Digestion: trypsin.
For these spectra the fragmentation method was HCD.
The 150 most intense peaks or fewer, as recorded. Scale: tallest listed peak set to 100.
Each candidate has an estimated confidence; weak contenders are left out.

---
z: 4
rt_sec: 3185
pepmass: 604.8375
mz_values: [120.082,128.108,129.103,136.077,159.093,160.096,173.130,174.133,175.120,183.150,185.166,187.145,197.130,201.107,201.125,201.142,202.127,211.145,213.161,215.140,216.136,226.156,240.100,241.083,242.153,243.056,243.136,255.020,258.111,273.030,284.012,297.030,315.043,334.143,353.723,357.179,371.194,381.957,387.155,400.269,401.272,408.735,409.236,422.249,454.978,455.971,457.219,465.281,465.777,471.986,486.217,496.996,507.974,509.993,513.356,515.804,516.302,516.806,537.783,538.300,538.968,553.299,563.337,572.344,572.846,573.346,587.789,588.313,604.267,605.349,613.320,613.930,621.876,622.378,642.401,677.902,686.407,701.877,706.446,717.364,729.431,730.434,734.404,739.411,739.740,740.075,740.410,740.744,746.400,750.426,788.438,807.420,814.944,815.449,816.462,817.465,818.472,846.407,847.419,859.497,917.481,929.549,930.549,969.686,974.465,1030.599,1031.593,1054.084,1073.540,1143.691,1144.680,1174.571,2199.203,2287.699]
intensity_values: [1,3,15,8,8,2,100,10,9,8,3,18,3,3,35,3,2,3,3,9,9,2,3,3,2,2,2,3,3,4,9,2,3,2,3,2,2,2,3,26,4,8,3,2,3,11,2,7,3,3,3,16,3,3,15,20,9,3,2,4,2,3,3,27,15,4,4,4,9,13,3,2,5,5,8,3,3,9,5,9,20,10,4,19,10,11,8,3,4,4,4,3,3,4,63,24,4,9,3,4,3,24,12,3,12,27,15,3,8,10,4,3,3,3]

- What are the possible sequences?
  TVSKMQLEEQVLTISSEIPKR (confidence 99%)

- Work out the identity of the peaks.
  - a2, 173.130
- a2 iso1, 174.133
- y1, 175.120
- IP-CO internal, 183.150
- VL-CO internal, 185.166
- LT-CO internal, 187.145
- LT-H2O internal, 197.130
- b2, 201.125
- b2 iso1, 202.127
- IP internal, 211.145
- VL internal, 213.161
- LT internal, 215.140
- SK internal, 216.136
- PK internal, 226.156
- EQ-H2O internal, 240.100
- QL internal, 242.153
- LE internal, 243.136
- EQ internal, 258.111
- EQV internal, 357.179
- QLE internal, 371.194
- EEQ internal, 387.155
- y3, 400.269
- y3 iso1, 401.272
- y7++, 408.735
- y7++ iso1, 409.236
- y8++, 465.281
- y4, 513.356
- y9++, 515.804
- y9++ iso1, 516.302
- y9++ iso2, 516.806
- y10-H2O++, 563.337
- y10++, 572.344
- y10++ iso1, 572.846
- y10++ iso2, 573.346
- b10++, 587.789
- y11++, 621.876
- y11++ iso1, 622.378
- y5, 642.401
- y6, 729.431
- y6 iso1, 730.434
- y19+++, 739.411
- y19+++ iso1, 739.740
- y19+++ iso2, 740.075
- y19+++ iso3, 740.410
- y13++, 750.426
- b7, 788.438
- y14++, 814.944
- y14++ iso1, 815.449
- y7, 816.462
- y7 iso1, 817.465
- y7 iso2, 818.472
- b8, 917.481
- y8, 929.549
- y8 iso1, 930.549
- y9, 1030.599
- y9 iso1, 1031.593
- y10, 1143.691
- b10, 1174.571
- y19-NH3, 2199.203